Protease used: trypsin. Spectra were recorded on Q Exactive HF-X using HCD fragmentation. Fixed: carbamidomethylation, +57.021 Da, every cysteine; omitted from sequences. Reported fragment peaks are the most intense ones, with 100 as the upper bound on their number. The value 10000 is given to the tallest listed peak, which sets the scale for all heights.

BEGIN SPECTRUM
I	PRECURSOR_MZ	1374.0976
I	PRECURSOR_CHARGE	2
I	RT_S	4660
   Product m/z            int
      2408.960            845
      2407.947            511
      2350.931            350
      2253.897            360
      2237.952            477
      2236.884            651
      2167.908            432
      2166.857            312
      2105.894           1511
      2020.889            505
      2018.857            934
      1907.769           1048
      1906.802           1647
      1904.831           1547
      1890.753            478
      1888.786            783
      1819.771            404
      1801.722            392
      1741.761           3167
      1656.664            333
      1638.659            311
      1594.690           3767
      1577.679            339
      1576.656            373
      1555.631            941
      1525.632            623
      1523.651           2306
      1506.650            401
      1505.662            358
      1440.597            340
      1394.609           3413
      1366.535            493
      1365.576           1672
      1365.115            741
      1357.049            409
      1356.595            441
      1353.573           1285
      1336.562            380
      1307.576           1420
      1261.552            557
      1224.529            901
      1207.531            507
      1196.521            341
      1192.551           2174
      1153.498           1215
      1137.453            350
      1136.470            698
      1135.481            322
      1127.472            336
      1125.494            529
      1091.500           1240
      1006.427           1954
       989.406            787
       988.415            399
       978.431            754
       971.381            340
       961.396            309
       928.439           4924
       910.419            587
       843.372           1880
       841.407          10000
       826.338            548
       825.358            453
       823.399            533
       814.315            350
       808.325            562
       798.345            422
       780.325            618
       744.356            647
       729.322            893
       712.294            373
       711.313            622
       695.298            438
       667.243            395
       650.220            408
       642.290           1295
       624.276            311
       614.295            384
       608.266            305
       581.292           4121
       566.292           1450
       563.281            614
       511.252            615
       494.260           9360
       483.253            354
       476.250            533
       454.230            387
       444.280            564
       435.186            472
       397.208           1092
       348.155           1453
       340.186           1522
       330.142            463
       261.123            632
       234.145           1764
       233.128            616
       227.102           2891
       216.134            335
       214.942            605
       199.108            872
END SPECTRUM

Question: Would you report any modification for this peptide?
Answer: None to report.

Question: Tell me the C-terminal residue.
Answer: K, lysine.

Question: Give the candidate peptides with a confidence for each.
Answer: PELGGGMSNYFAESDTYSPYSPYSK 0.99

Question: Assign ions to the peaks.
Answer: a2 at 199.108, y2-H2O at 216.134, b2 at 227.102, internal-PY-CO at 233.128, y2 at 234.145, internal-PY at 261.123, internal-FAE-H2O at 330.142, b3 at 340.186, internal-FAE at 348.155, b4 at 397.208, internal-FAES at 435.186, b5 at 454.230, y4-H2O at 476.250, a6 at 483.253, y4 at 494.260, b6 at 511.252, y5-H2O at 563.281, y5 at 581.292, internal-PYSPY at 608.266, a7 at 614.295, b7-H2O at 624.276, b7 at 642.290, internal-PYSPYS at 695.298, b8-H2O at 711.313, b8 at 729.322, y6 at 744.356, y7-H2O at 823.399, b9-H2O at 825.358, b9-NH3 at 826.338, y7 at 841.407, b9 at 843.372, y8-H2O at 910.419, y8 at 928.439, a10 at 978.431, b10-H2O at 988.415, b10-NH3 at 989.406, b10 at 1006.427, y9 at 1091.500, a11 at 1125.494, b11-H2O at 1135.481, b11-NH3 at 1136.470, b11 at 1153.498, y10 at 1192.551, b12 at 1224.529, y11 at 1307.576, b13-NH3 at 1336.562, b13 at 1353.573, p-NH3^2+ at 1365.576, y12 at 1394.609, b14 at 1440.597, y13 at 1523.651, b15 at 1555.631, y14 at 1594.690, b16-H2O at 1638.659, y15 at 1741.761, b17-H2O at 1801.722, y16 at 1904.831, y17 at 2018.857, y18 at 2105.894, b21-NH3 at 2236.884

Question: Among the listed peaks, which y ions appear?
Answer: y2, y4, y5, y6, y7, y8, y9, y10, y11, y12, y13, y14, y15, y16, y17 and y18.

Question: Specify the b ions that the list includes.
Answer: b2, b3, b4, b5, b6, b7, b8, b9, b10, b11, b12, b13, b14 and b15.

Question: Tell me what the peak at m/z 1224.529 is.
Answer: The signal at m/z 1224.529 is annotated b12: the first 12 residues (PELGGGMSNYFA), charge 1+.